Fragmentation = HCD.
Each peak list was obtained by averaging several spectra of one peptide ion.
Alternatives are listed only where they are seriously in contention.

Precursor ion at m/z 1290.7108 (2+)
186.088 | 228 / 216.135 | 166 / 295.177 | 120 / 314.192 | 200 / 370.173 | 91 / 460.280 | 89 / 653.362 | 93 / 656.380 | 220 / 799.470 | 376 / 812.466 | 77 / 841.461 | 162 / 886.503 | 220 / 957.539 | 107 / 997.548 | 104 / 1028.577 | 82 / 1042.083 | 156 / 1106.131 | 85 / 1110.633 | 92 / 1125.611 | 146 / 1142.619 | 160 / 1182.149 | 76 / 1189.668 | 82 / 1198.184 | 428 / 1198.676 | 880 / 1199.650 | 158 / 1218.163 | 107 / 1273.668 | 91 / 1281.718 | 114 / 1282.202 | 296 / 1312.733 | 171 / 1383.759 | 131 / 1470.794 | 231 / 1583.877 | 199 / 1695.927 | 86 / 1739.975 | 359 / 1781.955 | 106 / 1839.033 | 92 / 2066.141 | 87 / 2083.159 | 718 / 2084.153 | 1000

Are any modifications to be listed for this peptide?
No, none.

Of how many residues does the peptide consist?
Its length is 26 residues.

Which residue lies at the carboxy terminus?
That is lysine (K).

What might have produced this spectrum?
GQPSKPFVGVLSAGINAASPNKELAK (prob. 99%)

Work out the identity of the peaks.
460.280 [y4+] | 799.470 [y7+ +PNK] | 886.503 [y8+ +S] | 957.539 [y9+ +A] | 1028.577 [y10+ +A] | 1142.619 [y11+ +N] | 1312.733 [y13+ +GI] | 1383.759 [y14+ +A] | 1470.794 [y15+ +S] | 1583.877 [y16+ +L] | 1739.975 [y18+ +GV] | 1839.033 [y19+ +V] | 2083.159 [y21+ +PF] | 1042.083 [y21++] | 1106.131 [y22++ +K] | 1198.184 [y24++ +PS] | 186.088 [b2+ +GQ] | 370.173 [b4+ +PS] | 841.461 [b8+] | 997.548 [b10+ +GV] | 1110.633 [b11+ +L] | 1781.955 [b19+] | 1125.611 [b23++] | 1182.149 [b24++ +L] | 2066.141 [y21-NH3+] | 1189.668 [y24-NH3++] | 1281.718 [parent-H2O++] | 1282.202 [parent-NH3++] | 216.135 [SK internal] | 653.362 [PNKELA internal] | 656.380 [PSKPFV internal] | 1198.676 [y24++ isotope] | 2084.153 [y21+ isotope]

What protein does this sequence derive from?
Maltose/maltodextrin-binding periplasmic protein (malE, P0AEX9), residues 278 to 303.

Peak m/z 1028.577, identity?
Identity of m/z 1028.577: y10+ - the last 10 residues (AASPNKELAK), charge 1+.